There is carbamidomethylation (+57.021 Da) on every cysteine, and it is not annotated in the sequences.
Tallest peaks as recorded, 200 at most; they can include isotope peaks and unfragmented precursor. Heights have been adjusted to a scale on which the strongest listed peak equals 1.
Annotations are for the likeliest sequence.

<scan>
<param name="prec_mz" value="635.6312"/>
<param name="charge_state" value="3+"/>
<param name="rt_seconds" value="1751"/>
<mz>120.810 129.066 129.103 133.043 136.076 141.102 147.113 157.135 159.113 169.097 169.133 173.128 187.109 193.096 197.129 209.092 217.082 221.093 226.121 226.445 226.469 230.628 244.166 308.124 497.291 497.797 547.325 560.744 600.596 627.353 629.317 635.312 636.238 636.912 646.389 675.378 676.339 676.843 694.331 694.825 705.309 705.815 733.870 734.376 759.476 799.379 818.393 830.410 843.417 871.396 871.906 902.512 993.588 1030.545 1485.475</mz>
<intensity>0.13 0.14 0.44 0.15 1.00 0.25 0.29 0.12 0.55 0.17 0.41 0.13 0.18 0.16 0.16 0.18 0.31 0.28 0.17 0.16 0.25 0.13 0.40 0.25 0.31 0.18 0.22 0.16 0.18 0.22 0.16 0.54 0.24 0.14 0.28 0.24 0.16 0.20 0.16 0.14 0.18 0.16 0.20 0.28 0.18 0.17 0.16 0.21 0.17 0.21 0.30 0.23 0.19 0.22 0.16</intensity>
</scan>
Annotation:
- immonium Y, 136.076
- a2, 193.096
- b2, 221.093
- b3, 308.124
- y9++, 497.291
- y9++ iso1, 497.797
- y5, 547.325
- y6, 646.389
- y12++, 676.843
- y13++, 733.870
- y13++ iso1, 734.376
- y7, 759.476
- y14++, 799.379
- y16++, 871.396
- y9, 993.588
Call: YGSMNDDEPHIVVATTR (near certain, 99%)
Theoretical neutral mass: 1903.8734 Da
Mass error: -0.9 ppm
Matched intensity: 32%
Backbone bonds with an ion: 9 of 16
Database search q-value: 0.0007

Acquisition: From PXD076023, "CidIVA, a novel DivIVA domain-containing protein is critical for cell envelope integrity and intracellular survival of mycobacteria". Experimental condition: organism: Mycobacterium smegmatis; material: cell lysate immunoprecipitate; treatment: anti-FLAG pull-down; time: 12 h growth. Protein digestion was performed with trypsin. Acquisition: HCD on orbitrap.